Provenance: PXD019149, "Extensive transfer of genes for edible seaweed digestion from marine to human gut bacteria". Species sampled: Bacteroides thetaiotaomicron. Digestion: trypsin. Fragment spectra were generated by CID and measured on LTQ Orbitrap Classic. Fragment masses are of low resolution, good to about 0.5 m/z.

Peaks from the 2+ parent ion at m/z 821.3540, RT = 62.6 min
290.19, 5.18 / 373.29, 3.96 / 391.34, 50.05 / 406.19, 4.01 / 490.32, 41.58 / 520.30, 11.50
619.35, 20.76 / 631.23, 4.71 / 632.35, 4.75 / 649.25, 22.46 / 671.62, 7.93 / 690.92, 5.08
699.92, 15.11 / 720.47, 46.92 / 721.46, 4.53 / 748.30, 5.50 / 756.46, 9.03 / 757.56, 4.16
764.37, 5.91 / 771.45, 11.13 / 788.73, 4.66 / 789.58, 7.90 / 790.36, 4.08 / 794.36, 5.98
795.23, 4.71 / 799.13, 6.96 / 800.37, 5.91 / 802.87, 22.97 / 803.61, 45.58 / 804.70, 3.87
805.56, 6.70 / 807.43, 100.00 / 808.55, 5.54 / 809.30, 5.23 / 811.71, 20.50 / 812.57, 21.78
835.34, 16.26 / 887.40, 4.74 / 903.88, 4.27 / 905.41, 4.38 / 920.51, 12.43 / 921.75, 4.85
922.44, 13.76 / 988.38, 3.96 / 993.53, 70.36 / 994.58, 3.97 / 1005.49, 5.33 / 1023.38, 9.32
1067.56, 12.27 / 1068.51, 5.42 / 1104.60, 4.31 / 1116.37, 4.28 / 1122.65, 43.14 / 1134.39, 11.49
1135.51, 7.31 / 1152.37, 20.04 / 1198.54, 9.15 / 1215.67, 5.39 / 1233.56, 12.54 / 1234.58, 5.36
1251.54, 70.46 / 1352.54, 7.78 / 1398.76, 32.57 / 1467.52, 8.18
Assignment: NEFEEWSTEVTDR
Confidence: 0.99
Modified residues: none | Chemical formula: C70H100N18O28 | Calculated monoisotopic mass: 1640.6954 Da | Precursor mass error: -1.2 ppm | Cleavages seen: 10 of 12 | Stretches of unproven order: F3-E4, V10-T11
Fragment matches:
290.19, 5.18 y2 / 373.29, 3.96 ? / 391.34, 50.05 y3 or b3 / 406.19, 4.01 ? / 490.32, 41.58 y4 / 520.30, 11.50 b4
619.35, 20.76 y5 / 631.23, 4.71 b5-H2O / 632.35, 4.75 b5-NH3 / 649.25, 22.46 b5 / 671.62, 7.93 ? / 690.92, 5.08 ?
699.92, 15.11 y11++ / 720.47, 46.92 y6 / 721.46, 4.53 y6 isotope / 748.30, 5.50 ? / 756.46, 9.03 ? / 757.56, 4.16 ?
764.37, 5.91 y12++ / 771.45, 11.13 ? / 788.73, 4.66 ? / 789.58, 7.90 ? / 790.36, 4.08 ? / 794.36, 5.98 ?
795.23, 4.71 ? / 799.13, 6.96 ? / 800.37, 5.91 ? / 802.87, 22.97 ? / 803.61, 45.58 ? / 804.70, 3.87 ?
805.56, 6.70 ? / 807.43, 100.00 y7 / 808.55, 5.54 y7 isotope / 809.30, 5.23 ? / 811.71, 20.50 ? / 812.57, 21.78 p-H2O++
835.34, 16.26 b6 / 887.40, 4.74 ? / 903.88, 4.27 ? / 905.41, 4.38 b7-NH3 / 920.51, 12.43 ? / 921.75, 4.85 ?
922.44, 13.76 b7 / 988.38, 3.96 ? / 993.53, 70.36 y8 / 994.58, 3.97 y8 isotope / 1005.49, 5.33 b8-H2O / 1023.38, 9.32 b8
1067.56, 12.27 ? / 1068.51, 5.42 ? / 1104.60, 4.31 y9-H2O / 1116.37, 4.28 ? / 1122.65, 43.14 y9 / 1134.39, 11.49 b9-H2O
1135.51, 7.31 ? / 1152.37, 20.04 b9 / 1198.54, 9.15 ? / 1215.67, 5.39 ? / 1233.56, 12.54 b10-H2O or y10-H2O / 1234.58, 5.36 ?
1251.54, 70.46 y10 or b10 / 1352.54, 7.78 b11 / 1398.76, 32.57 y11 / 1467.52, 8.18 b12